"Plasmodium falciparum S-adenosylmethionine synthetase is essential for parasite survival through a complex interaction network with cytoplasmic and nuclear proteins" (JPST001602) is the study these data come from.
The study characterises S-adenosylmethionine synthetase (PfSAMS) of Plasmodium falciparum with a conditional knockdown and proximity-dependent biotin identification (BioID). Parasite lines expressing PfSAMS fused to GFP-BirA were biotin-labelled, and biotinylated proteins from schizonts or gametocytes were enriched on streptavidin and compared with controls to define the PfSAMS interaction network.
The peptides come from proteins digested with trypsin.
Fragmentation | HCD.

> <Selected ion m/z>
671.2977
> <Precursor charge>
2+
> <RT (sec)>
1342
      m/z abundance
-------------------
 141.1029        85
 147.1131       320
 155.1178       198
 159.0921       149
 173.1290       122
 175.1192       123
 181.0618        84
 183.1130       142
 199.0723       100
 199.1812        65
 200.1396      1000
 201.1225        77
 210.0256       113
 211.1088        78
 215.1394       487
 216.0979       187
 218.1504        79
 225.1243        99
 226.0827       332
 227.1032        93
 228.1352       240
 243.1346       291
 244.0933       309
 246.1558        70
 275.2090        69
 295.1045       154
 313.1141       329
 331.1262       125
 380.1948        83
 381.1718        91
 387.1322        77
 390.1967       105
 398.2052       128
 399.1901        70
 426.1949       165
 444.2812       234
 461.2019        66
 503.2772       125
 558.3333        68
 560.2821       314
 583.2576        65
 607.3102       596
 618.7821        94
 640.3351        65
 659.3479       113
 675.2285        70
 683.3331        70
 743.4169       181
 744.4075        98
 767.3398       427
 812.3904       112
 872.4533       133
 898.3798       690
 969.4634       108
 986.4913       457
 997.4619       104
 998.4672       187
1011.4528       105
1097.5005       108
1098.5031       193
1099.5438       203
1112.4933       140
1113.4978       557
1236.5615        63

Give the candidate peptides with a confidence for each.
#1 ENSIMC(cam)PEYAK - near certain

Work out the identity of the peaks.
147.1131 -> y(1), 200.1396 -> y(2)-H2O, 201.1225 -> y(2)-NH3, 216.0979 -> a(2), 218.1504 -> y(2), 226.0827 -> b(2)-H2O, 244.0933 -> b(2), 313.1141 -> b(3)-H2O, 331.1262 -> b(3), 387.1322 -> int C(cam)PE, 426.1949 -> b(4)-H2O, 461.2019 -> int PEYA, 607.3102 -> y(5), 767.3398 -> y(6), 898.3798 -> y(7), 1098.5031 -> y(9)